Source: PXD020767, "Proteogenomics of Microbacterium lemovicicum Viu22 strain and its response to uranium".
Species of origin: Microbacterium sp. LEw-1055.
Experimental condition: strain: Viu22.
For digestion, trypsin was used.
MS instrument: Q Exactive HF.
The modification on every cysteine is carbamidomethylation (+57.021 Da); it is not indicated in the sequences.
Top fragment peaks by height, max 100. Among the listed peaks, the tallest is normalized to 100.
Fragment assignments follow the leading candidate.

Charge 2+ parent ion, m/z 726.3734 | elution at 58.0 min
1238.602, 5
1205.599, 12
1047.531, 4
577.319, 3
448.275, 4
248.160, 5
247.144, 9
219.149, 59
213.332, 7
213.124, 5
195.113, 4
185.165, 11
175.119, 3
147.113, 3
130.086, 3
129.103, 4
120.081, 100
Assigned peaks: {"120.081": "imm. F", "129.103": "y1-H2O", "130.086": "y1-NH3", "147.113": "y1", "219.149": "a2", "247.144": "b2", "248.160": "y2", "448.275": "y4", "577.319": "y5", "1047.531": "y10", "1205.599": "y12"}
Top hit: FVGTGGNLEETVTK
Reliability: 90%
Other possibilities: none close
Modified residues: none; Chemical formula: C63H102N16O23; Calculated mass: 1450.7304 Da; Precursor mass error: +1.3 ppm; Explained intensity: 86%; Backbone bonds with an ion: 6 of 13; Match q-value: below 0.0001; Precursor neutral mass: 1450.732 Da